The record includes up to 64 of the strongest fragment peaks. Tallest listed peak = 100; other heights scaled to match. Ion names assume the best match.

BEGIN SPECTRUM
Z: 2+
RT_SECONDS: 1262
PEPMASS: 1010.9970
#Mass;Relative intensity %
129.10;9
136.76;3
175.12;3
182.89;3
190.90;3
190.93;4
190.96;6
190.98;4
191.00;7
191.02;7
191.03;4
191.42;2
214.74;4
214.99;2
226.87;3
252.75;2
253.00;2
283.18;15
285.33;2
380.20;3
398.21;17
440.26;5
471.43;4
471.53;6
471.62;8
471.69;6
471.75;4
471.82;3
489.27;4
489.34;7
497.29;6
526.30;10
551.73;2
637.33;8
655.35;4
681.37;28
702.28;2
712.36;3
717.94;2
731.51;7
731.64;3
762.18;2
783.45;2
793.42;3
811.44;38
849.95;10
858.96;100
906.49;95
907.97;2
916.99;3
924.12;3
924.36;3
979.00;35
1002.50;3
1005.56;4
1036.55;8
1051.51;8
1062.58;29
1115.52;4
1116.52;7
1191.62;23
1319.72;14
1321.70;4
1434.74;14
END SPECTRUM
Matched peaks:
175.12: y1
283.18: int(PGK)
398.21: int(DPGK)
440.26: y4
497.29: y5
526.30: int(PGKDK)
655.35: int(PGKDKE)
681.37: y7
702.28: b6
849.95: y17-H2O++
858.96: y17++
906.49: y9
907.97: y18-NH3++
979.00: p-CH4SO++
1002.50: p-NH3++
1005.56: y10
1051.51: b10-CH4SO
1062.58: y11
1115.52: b10
1191.62: y12
1319.72: y13
1434.74: y14
ID: (ac)-M(ox)DPGKDKEGVPQPSGPPAR
Confidence: confident
Runners-up: none found
Modified residues: acetylation on the N-terminus and oxidation on M1
Precursor error: +5.5 ppm
Share of listed intensity explained: 67%
Bonds covered: 11 of 18
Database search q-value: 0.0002
Taxon: Homo sapiens

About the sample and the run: In terms of species, the sample is from Homo sapiens. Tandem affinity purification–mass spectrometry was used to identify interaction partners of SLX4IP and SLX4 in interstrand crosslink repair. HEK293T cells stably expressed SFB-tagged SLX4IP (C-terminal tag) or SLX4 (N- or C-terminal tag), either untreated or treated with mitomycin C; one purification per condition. The proteins were cleaved with trypsin. For these measurements the instrument was Q Exactive and fragmentation was done by HCD.